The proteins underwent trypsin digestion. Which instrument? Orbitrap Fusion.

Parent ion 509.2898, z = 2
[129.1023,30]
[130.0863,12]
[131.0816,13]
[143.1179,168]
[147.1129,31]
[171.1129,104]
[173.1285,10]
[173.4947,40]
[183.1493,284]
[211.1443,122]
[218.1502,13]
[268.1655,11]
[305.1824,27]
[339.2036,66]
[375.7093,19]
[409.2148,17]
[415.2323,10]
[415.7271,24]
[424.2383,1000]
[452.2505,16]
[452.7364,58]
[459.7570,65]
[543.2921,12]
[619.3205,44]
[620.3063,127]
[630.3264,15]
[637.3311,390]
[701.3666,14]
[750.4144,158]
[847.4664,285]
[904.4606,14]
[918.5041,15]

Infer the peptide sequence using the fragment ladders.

The precursor, m/z 509.2898 with charge state 2+, has neutral mass 1016.565 Da.

The y ions, taken from the C-terminus, build up from water plus a proton (19.018):
y1 147.1129: +128.0951 = K
y2 218.1502: +71.0373 = A
y3 305.1824: +87.0322 = S
y4 452.2505: +147.0681 = F
y6 637.3311: +185.0806 = a gap that could be A + N, or G + Q
y7 750.4144: +113.0833 = L/I
y8 847.4664: +97.0520 = P
y9 918.5041: +71.0377 = A
From the last y ion up to MH+: 99.07 = V

Reading the b ions from the N-terminus, with a proton (1.007) as the start:
b2 171.1129: +170.1056 = a gap that could be A + V, or G + L/I
b3 268.1655: +97.0526 = P

These steps get as far as VAPL{185.0806}FSAK, leaving the gaps open. L stands for leucine or isoleucine, which have the same mass.

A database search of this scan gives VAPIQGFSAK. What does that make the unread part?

185.0806 Da is QG, whose residues add up to 185.080.
Its calculated mass is 1016.565 Da, and the precursor gives 1016.565.

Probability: 99%
Fragment assignments:
ion	m/z
y8^2+	424.2383
y6	637.3311
y8	847.4664
PI-CO internal	183.1493
a2	143.1179
y7	750.4144
y6-NH3	620.3063
PI internal	211.1443
b2	171.1129
PIQ internal	339.2036
y9^2+	459.7570
y6-H2O	619.3205
y1	147.1129
y1-H2O	129.1023
y3	305.1824
y8-NH3^2+	415.7271
y7^2+	375.7093
y4	452.2505
PIQGFS internal	630.3264
y9	918.5041
y2	218.1502
PIQGF internal	543.2921
y1-NH3	130.0863
b3	268.1655
y8-H2O^2+	415.2323